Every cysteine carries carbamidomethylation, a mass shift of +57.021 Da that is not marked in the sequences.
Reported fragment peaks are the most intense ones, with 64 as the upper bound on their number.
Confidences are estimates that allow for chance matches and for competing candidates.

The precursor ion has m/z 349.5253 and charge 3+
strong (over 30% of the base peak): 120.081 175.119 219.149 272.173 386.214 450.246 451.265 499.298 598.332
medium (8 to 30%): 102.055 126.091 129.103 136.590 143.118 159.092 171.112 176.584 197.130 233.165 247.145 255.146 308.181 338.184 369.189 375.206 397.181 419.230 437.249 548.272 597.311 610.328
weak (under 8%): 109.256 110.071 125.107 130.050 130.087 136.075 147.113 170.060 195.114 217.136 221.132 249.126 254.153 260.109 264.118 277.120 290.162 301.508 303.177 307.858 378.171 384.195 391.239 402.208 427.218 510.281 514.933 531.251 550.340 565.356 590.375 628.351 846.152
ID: (+42.01)-KTFEINPR (secure, 99%)
Formula: C47H75N13O14; Share of listed intensity explained: 54%; Precursor neutral mass: 1045.554 Da; Order taken from the database: T2-F3
Fragment matches:
| m/z | ion |
|---|---|
| 102.055 | imm. E |
| 120.081 | imm. F |
| 136.590 | y2^2+ |
| 143.118 | a1 |
| 171.112 | b1 |
| 175.119 | y1 |
| 249.126 | internal TF |
| 254.153 | b2-H2O |
| 255.146 | y2-NH3 |
| 272.173 | y2 |
| 277.120 | internal FE |
| 369.189 | y3-NH3 |
| 386.214 | y3 |
| 391.239 | a3 |
| 402.208 | b3-NH3 |
| 419.230 | b3 |
| 499.298 | y4 |
| 531.251 | b4-NH3 |
| 548.272 | b4 |
| 610.328 | y5-H2O |
| 628.351 | y5 |

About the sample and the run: Source organism: Homo sapiens. Proteolysis: trypsin. Ions fragmented via HCD.